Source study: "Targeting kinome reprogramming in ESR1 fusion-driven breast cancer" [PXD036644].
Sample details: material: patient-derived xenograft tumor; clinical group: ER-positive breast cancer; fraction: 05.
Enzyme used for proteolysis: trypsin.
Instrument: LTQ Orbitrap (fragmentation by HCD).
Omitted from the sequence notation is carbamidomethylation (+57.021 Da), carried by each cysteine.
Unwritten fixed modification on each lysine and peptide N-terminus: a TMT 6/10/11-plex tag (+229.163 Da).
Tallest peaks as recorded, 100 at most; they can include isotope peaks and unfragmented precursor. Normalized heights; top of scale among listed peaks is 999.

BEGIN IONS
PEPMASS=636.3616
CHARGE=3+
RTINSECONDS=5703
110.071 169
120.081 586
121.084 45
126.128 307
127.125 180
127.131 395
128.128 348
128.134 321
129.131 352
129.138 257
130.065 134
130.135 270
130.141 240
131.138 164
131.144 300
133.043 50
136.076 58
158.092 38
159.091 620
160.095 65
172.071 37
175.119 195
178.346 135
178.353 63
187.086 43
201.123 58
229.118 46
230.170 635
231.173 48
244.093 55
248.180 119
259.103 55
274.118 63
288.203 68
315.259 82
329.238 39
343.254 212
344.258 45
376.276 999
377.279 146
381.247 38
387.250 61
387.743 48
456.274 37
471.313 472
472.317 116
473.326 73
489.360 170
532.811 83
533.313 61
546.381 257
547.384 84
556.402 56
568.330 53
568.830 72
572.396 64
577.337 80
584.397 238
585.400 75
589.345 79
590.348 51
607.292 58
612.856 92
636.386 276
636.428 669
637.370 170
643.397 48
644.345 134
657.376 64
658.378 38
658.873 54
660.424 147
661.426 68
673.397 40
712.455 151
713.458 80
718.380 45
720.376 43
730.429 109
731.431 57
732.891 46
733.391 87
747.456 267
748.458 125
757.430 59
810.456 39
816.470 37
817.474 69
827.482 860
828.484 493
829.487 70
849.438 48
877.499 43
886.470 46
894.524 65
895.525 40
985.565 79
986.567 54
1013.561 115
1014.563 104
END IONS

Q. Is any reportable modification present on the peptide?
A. No, none.

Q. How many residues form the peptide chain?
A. It contains 12 residues.

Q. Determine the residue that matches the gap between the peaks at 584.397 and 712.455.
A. The interval measures 128.058 and matches glutamine (Q), residue mass 128.059.

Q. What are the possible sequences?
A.
- IQIQDWFSNGIK (0.99)

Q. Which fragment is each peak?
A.
ion	m/z
y(1)	376.28
b(5)	827.48
intact tag	230.17
Imm-W	159.09
Imm-F	120.08
b(5) M+1	828.48
b(2)	471.31
reporter	127.13
reporter	129.13
reporter	128.13
reporter	128.13
reporter	126.13
reporter	131.14
reporter	130.14
y(5)	747.46
reporter	129.14
y(3)	546.38
reporter	130.14
b(3)	584.40
b(1)	343.25
reporter	127.13
y(2)	489.36
reporter	131.14
b(4)	712.46
y(4)	660.42
y(1) M+1	377.28
y(5) M+1	748.46
b(2) M+1	472.32
b(6)	1013.56
y(5)-NH3	730.43
b(6) M+1	1014.56
y(3) M+1	547.38
a(1)	315.26
b(4) M+1	713.46
a(6)	985.57
b(3) M+1	585.40
b(5) M+2	829.49
y(4) M+1	661.43
Imm-W M+1	160.10
y(6)	894.52
y(5)-NH3 M+1	731.43
a(3)	556.40
int QD	244.09
int SNG	259.10
a(6) M+1	986.57
y(4)-NH3	643.40
intact tag M+1	231.17
Imm-F M+1	121.08
b(1) M+1	344.26
y(6)-NH3	877.50
y(6) M+1	895.53
b(5)-NH3	810.46
int NG	172.07

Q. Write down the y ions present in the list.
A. y1, y2, y3, y4, y5 and y6.

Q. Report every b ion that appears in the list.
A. b1, b2, b3, b4, b5 and b6.